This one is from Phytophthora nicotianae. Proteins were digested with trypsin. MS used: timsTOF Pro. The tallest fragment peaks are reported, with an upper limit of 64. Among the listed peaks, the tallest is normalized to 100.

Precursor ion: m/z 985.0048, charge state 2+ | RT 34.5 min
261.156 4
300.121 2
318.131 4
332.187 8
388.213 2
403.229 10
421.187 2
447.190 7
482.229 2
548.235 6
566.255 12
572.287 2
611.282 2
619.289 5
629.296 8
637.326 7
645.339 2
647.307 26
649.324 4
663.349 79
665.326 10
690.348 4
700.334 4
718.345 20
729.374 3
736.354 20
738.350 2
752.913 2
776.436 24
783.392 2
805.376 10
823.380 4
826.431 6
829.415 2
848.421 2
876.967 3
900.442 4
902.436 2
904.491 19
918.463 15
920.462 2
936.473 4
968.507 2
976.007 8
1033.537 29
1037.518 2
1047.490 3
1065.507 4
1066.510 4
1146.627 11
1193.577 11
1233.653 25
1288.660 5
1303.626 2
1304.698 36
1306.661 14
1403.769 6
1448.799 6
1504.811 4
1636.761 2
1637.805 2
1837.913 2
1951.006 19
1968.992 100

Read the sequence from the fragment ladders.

The precursor m/z of 985.0048 at charge 2+ translates to a neutral mass of 1967.995 Da.

Starting from water plus a proton (19.018), the y series reads from the C-terminus:
y2 261.156: +242.138 = tentatively E + L/I, or K + N, order unknown
y3 332.187: +71.031 = A
y4 403.229: +71.042 = A
y6 663.349: +260.120 = tentatively L/I + M(+15.99), or P + Y, order unknown
y7 776.436: +113.087 = L/I
y8 904.491: +128.055 = Q
y9 1033.537: +129.046 = E
y10 1146.627: +113.090 = L/I
y11 1233.653: +87.026 = S
y12 1304.698: +71.045 = A
y13 1403.769: +99.071 = V
y14 1504.811: +101.042 = T
From the end of the y ladder to the whole peptide (MH+): 464.19 = a stretch of undetermined residues

With a proton (1.007) as the starting point, the b ladder from the N-terminus reads:
b ion 318.131: +317.124 = tentatively M + W, order unknown
b ion 566.255: +248.124 = tentatively F + T, order unknown
b ion 665.326: +99.071 = V
b ion 736.354: +71.028 = A
b ion 823.380: +87.026 = S
b ion 936.473: +113.093 = L/I
b ion 1065.507: +129.034 = E
b ion 1193.577: +128.070 = Q
b ion 1306.661: +113.084 = L/I
b ion 1637.805: +331.144 = a stretch of undetermined residues
Gap between the last b ion and the whole peptide (MH+, less water): 313.19 = a stretch of undetermined residues

Given the precursor mass, the b ion at 318.131 and the y ion at 1504.811 break bonds that are 147.07 apart: F

Result: (317.124 Da)FTVASLEQL(260.120 Da)AA(242.138 Da), incomplete where a mass is shown. L stands for leucine or isoleucine, which have the same mass.

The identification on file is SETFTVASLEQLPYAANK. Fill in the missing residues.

SET weighs 317.122, for the gap of 317.124.
PY weighs 260.116, for the gap of 260.120.
NK weighs 242.138, for the gap of 242.138.
Whole peptide: calculated 1967.984 Da, measured 1967.995.

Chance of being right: 99%
Annotated peaks: y2 = 261.156 | b3-H2O = 300.121 | b3 = 318.131 | y3 = 332.187 | y4 = 403.229 | b4-H2O = 447.190 | b5-H2O = 548.235 | b5 = 566.255 | a6 = 637.326 | b6-H2O = 647.307 | y6 = 663.349 | b6 = 665.326 | b7-H2O = 718.345 | b7 = 736.354 | y14^2+ = 752.913 | y7 = 776.436 | b8-H2O = 805.376 | b8 = 823.380 | y15^2+ = 826.431 | y16^2+ = 876.967 | y8 = 904.491 | b9-H2O = 918.463 | b9 = 936.473 | prec-H2O^2+ = 976.007 | y9 = 1033.537 | a10 = 1037.518 | b10-H2O = 1047.490 | b10 = 1065.507 | b10 isotope = 1066.510 | y10 = 1146.627 | b11 = 1193.577 | y11 = 1233.653 | b12-H2O = 1288.660 | y12 = 1304.698 | b12 = 1306.661 | y13 = 1403.769 | y14 = 1504.811 | b15 = 1637.805 | prec = 1968.992